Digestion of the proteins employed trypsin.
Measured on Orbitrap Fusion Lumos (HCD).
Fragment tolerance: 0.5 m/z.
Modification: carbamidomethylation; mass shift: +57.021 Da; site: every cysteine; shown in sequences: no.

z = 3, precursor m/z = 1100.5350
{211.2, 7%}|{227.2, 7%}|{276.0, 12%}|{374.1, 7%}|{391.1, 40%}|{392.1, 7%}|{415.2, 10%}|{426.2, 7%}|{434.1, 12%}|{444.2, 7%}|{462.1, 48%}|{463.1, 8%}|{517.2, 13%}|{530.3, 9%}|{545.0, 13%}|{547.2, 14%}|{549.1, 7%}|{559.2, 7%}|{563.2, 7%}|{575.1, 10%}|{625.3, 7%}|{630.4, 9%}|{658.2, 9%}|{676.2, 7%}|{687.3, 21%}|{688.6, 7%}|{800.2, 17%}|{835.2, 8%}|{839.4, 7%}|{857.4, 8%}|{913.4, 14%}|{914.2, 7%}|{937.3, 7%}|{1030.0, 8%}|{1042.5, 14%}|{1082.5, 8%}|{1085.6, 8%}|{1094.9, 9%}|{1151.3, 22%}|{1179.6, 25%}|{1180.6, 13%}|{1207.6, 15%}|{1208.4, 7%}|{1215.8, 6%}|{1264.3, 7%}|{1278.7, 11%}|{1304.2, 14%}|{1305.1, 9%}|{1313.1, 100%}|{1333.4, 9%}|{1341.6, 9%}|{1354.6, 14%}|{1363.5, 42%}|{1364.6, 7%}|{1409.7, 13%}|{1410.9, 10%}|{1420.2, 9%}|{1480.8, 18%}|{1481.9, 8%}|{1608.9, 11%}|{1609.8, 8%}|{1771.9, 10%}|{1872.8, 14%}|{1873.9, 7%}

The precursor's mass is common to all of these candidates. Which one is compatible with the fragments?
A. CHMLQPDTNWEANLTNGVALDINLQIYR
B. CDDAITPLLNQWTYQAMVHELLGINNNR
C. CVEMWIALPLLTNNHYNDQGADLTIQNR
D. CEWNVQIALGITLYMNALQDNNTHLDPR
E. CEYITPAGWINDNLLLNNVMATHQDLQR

B (CDDAITPLLNQWTYQAMVHELLGINNNR). The matched b and y ions number 3 for A, 26 for B, 4 for C, 0 for D and 5 for E.

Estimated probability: 99%
What each peak is: 517.2 y4; 630.4 y5; 687.3 y6; 800.2 y7; 913.4 y8; 1042.5 y9; 1179.6 y10; 1278.7 y11; 1409.7 y12; 1480.8 y13; 1608.9 y14; 1771.9 y15; 1872.8 y16; 625.3 y16+++; 1030.0 y17++; 1151.3 y19++; 1207.6 y20++; 1264.3 y21++; 1313.1 y22++; 1363.5 y23++; 1420.2 y24++; 276.0 b2; 391.1 b3; 462.1 b4; 575.1 b5; 676.2 b6; 374.1 b3-NH3; 658.2 b6-H2O; 434.1 a4; 547.2 a5; 1094.9 precursor-H2O+++; 392.1 b3 isotope; 463.1 b4 isotope; 914.2 y8 isotope; 1180.6 y10 isotope; 1410.9 y12 isotope; 1481.9 y13 isotope; 1609.8 y14 isotope; 1873.9 y16 isotope